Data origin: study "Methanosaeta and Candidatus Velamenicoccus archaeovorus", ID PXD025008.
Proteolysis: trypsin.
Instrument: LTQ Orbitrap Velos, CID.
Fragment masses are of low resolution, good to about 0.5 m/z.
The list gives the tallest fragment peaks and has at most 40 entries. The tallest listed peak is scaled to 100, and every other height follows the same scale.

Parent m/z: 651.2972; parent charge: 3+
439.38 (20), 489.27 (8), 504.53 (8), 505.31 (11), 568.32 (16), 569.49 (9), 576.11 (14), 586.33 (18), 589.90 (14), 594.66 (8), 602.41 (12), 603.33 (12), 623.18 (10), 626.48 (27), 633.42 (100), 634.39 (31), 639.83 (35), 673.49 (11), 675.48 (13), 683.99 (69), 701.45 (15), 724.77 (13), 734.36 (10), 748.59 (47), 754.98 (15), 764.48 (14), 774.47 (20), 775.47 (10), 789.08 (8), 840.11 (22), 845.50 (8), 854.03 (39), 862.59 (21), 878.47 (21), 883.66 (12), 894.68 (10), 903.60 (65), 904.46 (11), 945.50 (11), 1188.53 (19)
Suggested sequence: EVDLEDPFENMGAQMVK
Match probability: 0.99
Formula: C83H130N20O30S2
Intensity explained: 66%
Labelled peaks: 505.31: y4; 633.42: y6 +GA; 764.48: y7 +M; 878.47: y8 +N; 504.53: y9^2 +E; 626.48: y11^2 +PF; 683.99: y12^2 +D; 748.59: y13^2 +E; 862.59: y15^2 +DL; 586.33: b5; 701.45: b6 +D; 945.50: b8 +PF; 1188.53: b10 +EN; 594.66: b10^2; 854.03: b15^2; 903.60: b16^2 +V; 568.32: b5-18; 894.68: b16-18^2; 634.39: y6 isotope